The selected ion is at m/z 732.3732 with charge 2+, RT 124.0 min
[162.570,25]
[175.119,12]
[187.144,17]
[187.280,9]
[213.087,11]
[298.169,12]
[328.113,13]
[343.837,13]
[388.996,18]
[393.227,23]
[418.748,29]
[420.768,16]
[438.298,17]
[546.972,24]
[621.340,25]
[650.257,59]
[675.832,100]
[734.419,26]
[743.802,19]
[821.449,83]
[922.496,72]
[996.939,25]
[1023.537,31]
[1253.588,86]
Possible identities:
1) LPDDTTSLLDFAR (prob. 0.99)
PTMs: none | Molecular formula: C64H102N16O23 | Calculated mass: 1462.7304 Da | Bonds covered: 9 of 12
Peak identities:
175.12  y1
213.09  internal-PD
328.11  internal-PDD
393.23  y3
621.34  y5
675.83  y12^2+
734.42  y6
821.45  y7
922.50  y8
1023.54  y9
1253.59  y11

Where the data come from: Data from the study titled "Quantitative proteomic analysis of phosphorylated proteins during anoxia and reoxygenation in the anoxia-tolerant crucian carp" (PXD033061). The biological source of the sample is Carassius carassius. Recorded for this sample: material: brain; extract: phosphopeptides (TiO2 enrichment). Cleaved with trypsin. Run on Q Exactive.